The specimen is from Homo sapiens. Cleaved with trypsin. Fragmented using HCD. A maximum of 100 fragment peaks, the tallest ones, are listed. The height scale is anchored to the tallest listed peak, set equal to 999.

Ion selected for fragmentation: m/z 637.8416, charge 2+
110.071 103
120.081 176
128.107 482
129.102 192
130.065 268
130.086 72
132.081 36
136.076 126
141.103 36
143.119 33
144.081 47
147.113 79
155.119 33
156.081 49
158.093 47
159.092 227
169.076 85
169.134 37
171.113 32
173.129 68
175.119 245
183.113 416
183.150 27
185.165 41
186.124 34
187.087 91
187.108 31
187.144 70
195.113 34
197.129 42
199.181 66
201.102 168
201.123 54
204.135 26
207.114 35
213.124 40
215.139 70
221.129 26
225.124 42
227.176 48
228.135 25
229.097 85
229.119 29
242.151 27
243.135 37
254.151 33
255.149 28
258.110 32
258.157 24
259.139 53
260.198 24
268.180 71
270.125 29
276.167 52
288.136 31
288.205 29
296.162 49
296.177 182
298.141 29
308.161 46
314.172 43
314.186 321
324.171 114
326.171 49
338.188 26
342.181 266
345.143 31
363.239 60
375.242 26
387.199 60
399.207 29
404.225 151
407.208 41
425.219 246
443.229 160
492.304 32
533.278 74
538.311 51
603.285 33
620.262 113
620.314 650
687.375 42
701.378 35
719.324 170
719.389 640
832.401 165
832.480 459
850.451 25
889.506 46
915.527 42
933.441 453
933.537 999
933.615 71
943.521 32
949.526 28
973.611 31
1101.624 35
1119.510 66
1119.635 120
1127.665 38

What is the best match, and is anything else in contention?
1) [Acetyl]-LWTLVSEQTR (firm)

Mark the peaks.
* 175.12 = y1 +R
* 276.17 = y2 +T
* 404.23 = y3 +Q
* 342.18 = b2 +[Acetyl]-LW
* 443.23 = b3 +T
* 158.09 = y1-NH3
* 258.16 = y2-H2O
* 259.14 = y2-NH3
* 387.20 = y3-NH3
* 324.17 = b2-H2O
* 425.22 = b3-H2O
* 128.11 = a1
* 314.19 = a2
* 345.14 = int(SEQ)
* 159.09 = immonium W

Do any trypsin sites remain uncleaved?
It has none.

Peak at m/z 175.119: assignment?
Identity of m/z 175.119: y1 - the last residue (R), charge 1+.